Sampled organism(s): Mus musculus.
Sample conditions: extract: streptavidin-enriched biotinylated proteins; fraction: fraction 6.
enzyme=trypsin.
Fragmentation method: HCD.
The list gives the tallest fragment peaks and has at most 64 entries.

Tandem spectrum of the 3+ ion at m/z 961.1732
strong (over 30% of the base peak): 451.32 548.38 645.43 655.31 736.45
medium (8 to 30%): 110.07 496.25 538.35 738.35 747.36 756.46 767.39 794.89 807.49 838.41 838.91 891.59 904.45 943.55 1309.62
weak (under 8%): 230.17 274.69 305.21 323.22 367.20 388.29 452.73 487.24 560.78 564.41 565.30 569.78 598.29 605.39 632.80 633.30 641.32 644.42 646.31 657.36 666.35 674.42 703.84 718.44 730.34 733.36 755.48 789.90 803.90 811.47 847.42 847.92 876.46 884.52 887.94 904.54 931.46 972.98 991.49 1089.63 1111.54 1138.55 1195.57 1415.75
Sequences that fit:
1. (+304.21)-METTHSFGNPSISVSTQQPPK(+304.21) 99%
Elemental formula: C113[13C]14H203N29[15N]4O40S; Bonds covered: 16 of 20; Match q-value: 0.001; Protein: Lipoma-preferred partner homolog (Lpp, Q8BFW7); Residues: 23-43; Order not shown by the fragments: M1-E2, S15-Q18
Peak assignments:
110.07,imm. H
274.69,y2++
305.21,cleaved tag
323.22,y3++
451.32,y1
452.73,b5++
487.24,b6-H2O++
496.25,b6++
548.38,y2
560.78,b7-H2O++
565.30,b2
569.78,b7++
598.29,b8++
645.43,y3
646.31,b9-H2O++
655.31,b9++
666.35,b3
703.84,b10++
738.35,b11-H2O++
747.36,b11++
755.48,y4-H2O
756.46,y4-NH3
767.39,b4
794.89,b12-H2O++
803.90,b12++
838.41,b13-H2O++
838.91,b13-NH3++
847.42,b13++
876.46,a5
884.52,y5-NH3
887.94,b14-H2O++
904.45,b5
931.46,b15-H2O++
991.49,b6
1089.63,y7
1138.55,b7
1195.57,b8
1309.62,b9